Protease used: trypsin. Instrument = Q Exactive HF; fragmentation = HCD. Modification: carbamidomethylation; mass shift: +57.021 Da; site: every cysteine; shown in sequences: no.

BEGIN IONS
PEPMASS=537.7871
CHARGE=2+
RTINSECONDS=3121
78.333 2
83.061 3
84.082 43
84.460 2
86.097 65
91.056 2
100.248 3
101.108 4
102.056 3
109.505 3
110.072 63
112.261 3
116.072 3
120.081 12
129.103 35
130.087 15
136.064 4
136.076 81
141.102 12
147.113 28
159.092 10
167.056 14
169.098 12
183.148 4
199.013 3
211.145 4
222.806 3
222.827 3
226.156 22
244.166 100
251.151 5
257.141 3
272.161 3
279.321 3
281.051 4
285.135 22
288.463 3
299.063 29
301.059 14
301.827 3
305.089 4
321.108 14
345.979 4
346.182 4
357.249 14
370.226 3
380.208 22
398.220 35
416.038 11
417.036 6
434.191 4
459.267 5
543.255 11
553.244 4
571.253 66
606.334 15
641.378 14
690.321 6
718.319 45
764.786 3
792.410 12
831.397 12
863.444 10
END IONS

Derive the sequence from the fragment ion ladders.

The 2+ precursor at m/z 537.7871 corresponds to a neutral mass of 1073.560 Da.

For the y series, read from the C-terminus and start from water plus a proton (19.018):
y1 147.113: +128.095 = K
y2 244.166: +97.053 = P
y3 357.249: +113.083 = L/I
y5 641.378: +284.129 = a gap that may be F + H (this step gives no order)
Gap from the last y ion to MH+: 433.19 = residues not identified by this step

b series read N-terminus first; origin at a proton (1.007):
b ion 321.108: +320.101 = residues not identified by this step
b ion 434.191: +113.083 = L/I
b ion 571.253: +137.062 = H
b ion 718.319: +147.066 = F
b ion 831.397: +113.078 = L/I
From the last b ion to the whole peptide (MH+ - H2O): 225.16 = a gap that may be K + P (this step gives no order)

Reading, N- to C-terminus: <gap 320.101>LHFLPK (unresolved stretches are given as masses). Read L as L or I.

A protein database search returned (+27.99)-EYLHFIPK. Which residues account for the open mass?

Gap 320.101 -> (+27.99)-EY (320.101)
Total: 1073.555 Da calculated, 1073.560 Da from the precursor.

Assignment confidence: highly likely, 90%
Peak annotations:
244.166,y2
136.076,Y immonium
571.253,b4
86.097,L/I immonium
110.072,H immonium
718.319,b5
84.082,K-NH3 immonium
398.220,int. LHF
129.103,y1-H2O
147.113,y1
285.135,int. HF
226.156,y2-H2O
130.087,y1-NH3
641.378,y5
357.249,y3
321.108,b2
120.081,F immonium
831.397,b6
543.255,a4
690.321,a5
459.267,y7++
251.151,int. LH
434.191,b3
101.108,K immonium
553.244,b4-H2O
183.148,int. IP-CO
211.145,int. IP
257.141,int. HF-CO
102.056,E immonium